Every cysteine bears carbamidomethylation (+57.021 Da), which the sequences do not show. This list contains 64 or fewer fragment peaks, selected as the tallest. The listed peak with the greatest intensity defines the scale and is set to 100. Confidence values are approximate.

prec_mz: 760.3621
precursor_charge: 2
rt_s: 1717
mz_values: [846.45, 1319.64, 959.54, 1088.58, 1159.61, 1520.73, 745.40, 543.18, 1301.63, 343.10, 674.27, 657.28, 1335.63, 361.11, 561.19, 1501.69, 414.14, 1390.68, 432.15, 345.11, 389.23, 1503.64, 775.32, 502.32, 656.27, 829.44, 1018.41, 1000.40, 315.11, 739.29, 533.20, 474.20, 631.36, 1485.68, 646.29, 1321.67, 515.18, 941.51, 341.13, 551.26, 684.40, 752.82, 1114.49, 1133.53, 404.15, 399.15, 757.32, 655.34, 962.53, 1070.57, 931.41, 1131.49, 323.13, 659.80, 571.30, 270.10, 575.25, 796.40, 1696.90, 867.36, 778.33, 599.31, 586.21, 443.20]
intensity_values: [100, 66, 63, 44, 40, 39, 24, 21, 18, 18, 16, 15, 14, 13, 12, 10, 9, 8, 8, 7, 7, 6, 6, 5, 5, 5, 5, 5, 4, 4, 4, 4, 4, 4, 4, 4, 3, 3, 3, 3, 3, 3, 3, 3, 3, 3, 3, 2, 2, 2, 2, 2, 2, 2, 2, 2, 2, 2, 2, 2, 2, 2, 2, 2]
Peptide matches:
#1 EACAELTNELLEK (prob. 0.99)
Monoisotopic mass: 1518.7236 Da | Precursor error: -9.2 ppm | Share of listed intensity explained: 74% | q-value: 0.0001 | Species: Periconia digitata | Neutral mass: 1518.710 Da | Termini: one end was not made by the enzyme | Residues the ladder does not order: L11-K13
Peaks accounted for: 343.10 is b3-H2O; 361.11 is b3; 404.15 is a4; 414.14 is b4-H2O; 432.15 is b4; 474.20 is int CAEL; 502.32 is y4; 533.20 is a5; 543.18 is b5-H2O; 561.19 is b5; 571.30 is y10-H2O^2; 631.36 is y5; 656.27 is b6-H2O; 674.27 is b6; 745.40 is y6; 757.32 is b7-H2O; 775.32 is b7; 846.45 is y7; 941.51 is y8-H2O; 959.54 is y8; 1000.40 is b9-H2O; 1018.41 is b9; 1070.57 is y9-H2O; 1088.58 is y9; 1131.49 is b10; 1159.61 is y10; 1301.63 is y11-H2O; 1319.64 is y11; 1390.68 is y12

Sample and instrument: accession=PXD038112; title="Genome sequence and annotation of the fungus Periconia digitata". Sample organism: Periconia digitata. Experimental condition: strain: Y3 (CNCM I-4278); material: mycelium. The proteins were cleaved with trypsin. MS instrument: timsTOF Pro.